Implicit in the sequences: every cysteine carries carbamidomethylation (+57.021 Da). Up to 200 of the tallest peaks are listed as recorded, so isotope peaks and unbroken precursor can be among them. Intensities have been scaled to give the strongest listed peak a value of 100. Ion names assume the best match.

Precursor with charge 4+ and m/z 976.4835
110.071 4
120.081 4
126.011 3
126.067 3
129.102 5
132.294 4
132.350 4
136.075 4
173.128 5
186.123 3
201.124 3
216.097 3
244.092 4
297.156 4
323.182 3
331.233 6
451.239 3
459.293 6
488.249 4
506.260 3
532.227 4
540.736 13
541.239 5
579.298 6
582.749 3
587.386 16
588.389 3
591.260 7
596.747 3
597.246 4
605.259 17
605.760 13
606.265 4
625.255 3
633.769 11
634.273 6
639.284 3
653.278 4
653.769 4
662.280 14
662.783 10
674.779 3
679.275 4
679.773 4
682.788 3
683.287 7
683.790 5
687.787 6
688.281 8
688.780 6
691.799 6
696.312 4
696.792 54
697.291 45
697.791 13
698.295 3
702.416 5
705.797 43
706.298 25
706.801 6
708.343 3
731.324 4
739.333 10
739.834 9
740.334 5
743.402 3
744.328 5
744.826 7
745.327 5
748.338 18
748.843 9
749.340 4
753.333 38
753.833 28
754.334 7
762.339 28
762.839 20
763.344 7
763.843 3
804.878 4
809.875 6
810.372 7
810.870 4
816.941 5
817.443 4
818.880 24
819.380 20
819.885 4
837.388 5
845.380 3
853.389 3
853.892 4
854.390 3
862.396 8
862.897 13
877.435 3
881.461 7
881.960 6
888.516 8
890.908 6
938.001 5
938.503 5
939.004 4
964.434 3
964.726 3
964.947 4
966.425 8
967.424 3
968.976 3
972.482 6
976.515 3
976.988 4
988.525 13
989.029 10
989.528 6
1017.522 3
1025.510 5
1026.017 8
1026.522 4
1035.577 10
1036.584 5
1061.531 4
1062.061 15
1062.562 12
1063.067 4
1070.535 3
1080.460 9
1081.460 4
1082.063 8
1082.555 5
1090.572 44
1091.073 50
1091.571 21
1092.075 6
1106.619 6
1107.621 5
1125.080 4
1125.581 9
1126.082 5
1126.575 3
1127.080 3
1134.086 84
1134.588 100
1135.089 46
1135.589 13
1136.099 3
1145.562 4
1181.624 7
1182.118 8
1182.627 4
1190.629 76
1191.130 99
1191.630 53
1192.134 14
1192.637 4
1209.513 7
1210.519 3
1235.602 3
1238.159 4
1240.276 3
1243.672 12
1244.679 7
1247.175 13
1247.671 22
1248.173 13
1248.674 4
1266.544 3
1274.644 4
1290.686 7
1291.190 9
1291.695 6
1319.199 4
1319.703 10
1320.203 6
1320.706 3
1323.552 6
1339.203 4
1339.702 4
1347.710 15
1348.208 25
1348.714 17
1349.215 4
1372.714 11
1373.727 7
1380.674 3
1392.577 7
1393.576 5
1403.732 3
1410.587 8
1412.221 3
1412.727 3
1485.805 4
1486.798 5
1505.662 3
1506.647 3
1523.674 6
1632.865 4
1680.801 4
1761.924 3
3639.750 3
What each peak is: 1134.588 y20^2 iso1, 1191.130 y21^2 iso1, 1134.086 y20^2, 1190.629 y21^2, 696.792 b13-H2O^2, 1191.630 y21^2 iso2, 1091.073 y19^2 iso1, 1135.089 y20^2 iso2, 697.291 b13-H2O^2 iso1, 1090.572 y19^2, 705.797 b13^2, 753.333 b14-H2O^2, 762.339 b14^2, 753.833 b14-H2O^2 iso1, 706.298 b13^2 iso1, 1348.208 y25^2 iso1, 818.880 b15^2, 1247.671 y22^2 iso1, 1091.571 y19^2 iso2, 762.839 b14^2 iso1, 819.380 b15^2 iso1, 605.259 b10^2, 1348.714 y25^2 iso2, 587.386 y5, 1062.061 y18^2, 1347.710 y25^2, 662.280 b12^2, 1192.134 y21^2 iso3, 605.760 b10^2 iso1, 988.525 y17^2, 540.736 b9^2, 1247.175 y22^2, 1135.589 y20^2 iso3, 1248.173 y22^2 iso2, 862.897 b16^2 iso1, 697.791 b13-H2O^2 iso2, 1062.562 y18^2 iso1, 1243.672 y11, 633.769 b11^2, 1372.714 y12, 662.783 b12^2 iso1, 1035.577 y9, 1319.703 y24^2 iso1, 989.029 y17^2 iso1, 1080.460 b9, 1125.581 y20-NH3^2, 1291.190 y23^2 iso1, 966.425 b8, 1182.118 y21-H2O^2 iso1, 888.516 y8, 1082.063 y19-NH3^2, 1410.587 b13, 862.396 b16^2, 1373.727 y12 iso1, 810.372 b15-NH3^2, 1244.679 y11 iso1, 881.461 y15^2, 754.334 b14-H2O^2 iso2, 1209.513 b10, 763.344 b14^2 iso2, 1181.624 y21-H2O^2, 1392.577 b13-H2O, 1290.686 y23^2, 634.273 b11^2 iso1, 1323.552 b12, 1523.674 b14, 809.875 b15-H2O^2, 1106.619 y10, 331.233 y3, 989.528 y17^2 iso2, 890.908 b17^2, 1092.075 y19^2 iso3, 881.960 y15^2 iso1, 459.293 y4, 1291.695 y23^2 iso2, 1320.203 y24^2 iso2, 579.298 b5, 706.801 b13^2 iso2, 938.503 y16^2 iso1, 129.102 y1-H2O, 938.001 y16^2, 541.239 b9^2 iso1, 702.416 y6, 1486.798 y13 iso1, 1036.584 y9 iso1, 837.388 b7, 1126.082 y20-NH3^2 iso1, 1107.621 y10 iso1, 816.941 y14^2, 1393.576 b13-H2O iso1, 817.443 y14^2 iso1, 1485.805 y13, 653.769 b12-NH3^2, 244.092 internal EN, 120.081 F immonium, 819.885 b15^2 iso2, 532.227 b9-NH3^2, 1349.215 y25^2 iso3, 810.870 b15-NH3^2 iso1, 653.278 b12-H2O^2, 1182.627 y21-H2O^2 iso2, 853.892 b16-H2O^2 iso1, 1319.199 y24^2, 606.265 b10^2 iso2, 1339.702 y25-NH3^2 iso1, 1081.460 b9 iso1, 1339.203 y25-NH3^2, 1248.674 y22^2 iso3, 1125.080 y20-H2O^2, 939.004 y16^2 iso2, 1238.159 y22-H2O^2, 1632.865 y14, 110.071 H immonium, 597.246 b10-NH3^2 iso1, 1063.067 y18^2 iso2, 1210.519 b10 iso1, 708.343 b6, 853.389 b16-H2O^2, 451.239 b4, 743.402 y13^2, 1320.706 y24^2 iso3, 588.389 y5 iso1, 1127.080 y20-NH3^2 iso3, 854.390 b16-H2O^2 iso2, 596.747 b10-NH3^2, 1412.727 y26^2 iso1, 1126.575 y20-NH3^2 iso2, 763.843 b14^2 iso3, 1505.662 b14-H2O, 967.424 b8 iso1, 1761.924 y15, 625.255 b11-NH3^2, 1412.221 y26^2, 323.182 b3, 186.123 b2, 201.124 y2-NH3, 216.097 internal EN-CO, 964.434 b18^2, 1506.647 b14-NH3, 698.295 b13-H2O^2 iso3
Leading candidate: GKHQQEEENEGGSILSGFTLEFLEHAFSVDKQIAK (high)
Modifications: none
Calculated mass: 3901.9123 Da
Explained intensity: 86%
Measured neutral mass: 3901.905 Da

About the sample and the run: The sample: organism: Glycine max; material: soybean protein isolate; extract: alkaline extraction, acid precipitation, soluble at pH 7.2, ultrafiltration 3 kDa. The digesting enzyme was trypsin. MS instrument: Orbitrap Exploris 480 | fragmentation: HCD.